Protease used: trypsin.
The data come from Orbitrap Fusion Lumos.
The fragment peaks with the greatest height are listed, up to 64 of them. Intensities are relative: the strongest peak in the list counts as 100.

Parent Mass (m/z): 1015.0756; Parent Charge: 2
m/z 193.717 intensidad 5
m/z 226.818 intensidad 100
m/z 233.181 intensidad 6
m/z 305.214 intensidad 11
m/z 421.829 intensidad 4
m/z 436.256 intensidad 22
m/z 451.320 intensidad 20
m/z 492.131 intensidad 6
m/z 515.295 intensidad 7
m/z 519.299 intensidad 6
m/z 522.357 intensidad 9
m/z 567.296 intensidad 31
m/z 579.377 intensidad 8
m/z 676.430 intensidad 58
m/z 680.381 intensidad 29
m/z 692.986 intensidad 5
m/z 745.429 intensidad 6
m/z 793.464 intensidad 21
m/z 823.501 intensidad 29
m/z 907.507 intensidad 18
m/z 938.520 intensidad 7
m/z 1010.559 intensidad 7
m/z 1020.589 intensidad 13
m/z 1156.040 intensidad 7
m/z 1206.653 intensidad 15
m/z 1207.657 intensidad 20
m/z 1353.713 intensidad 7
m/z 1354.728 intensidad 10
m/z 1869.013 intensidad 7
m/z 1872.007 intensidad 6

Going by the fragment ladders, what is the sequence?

Precursor (2+) at m/z 1015.0756: neutral mass 2028.137 Da.

The y ladder begins at 19.018 (water plus a proton) and is read from the C-terminus:
y1 451.320: +432.302 = K(+304.21)
y2 522.357: +71.037 = A
y3 579.377: +57.020 = G
y4 676.430: +97.053 = P
y5 823.501: +147.071 = F
y6 938.520: +115.019 = D
Intact peptide (MH+) less the final y ion: 1090.62 = unidentified residues

With a proton (1.007) as the starting point, the b ladder from the N-terminus reads:
b1 436.256: +435.249 = M with the terminal +304.21
b2 567.296: +131.040 = M
b3 680.381: +113.085 = L/I
b4 793.464: +113.083 = L/I
b5 907.507: +114.043 = N
b6 1020.589: +113.082 = L/I
b? 1206.653: +186.064 = a mass that would fit W, or A + D, or E + G
b? 1353.713: +147.060 = F

Joining the ladders at b 1020.589 and y 938.520: 71.04 = A

Sequence matched: (+304.21)-MMILNLADFPGAK(+304.21) (theoretical mass 2028.140 Da). The mass differences alone cannot distinguish L from I.

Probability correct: 99%
Marked peaks: [(451.320, "y1"), (522.357, "y2"), (579.377, "y3"), (676.430, "y4"), (823.501, "y5"), (938.520, "y6"), (436.256, "b1"), (567.296, "b2"), (680.381, "b3"), (793.464, "b4"), (907.507, "b5"), (1020.589, "b6"), (1206.653, "b8"), (1353.713, "b9"), (305.214, "cleaved tag"), (1207.657, "b8 M+1"), (1354.728, "b9 M+1")]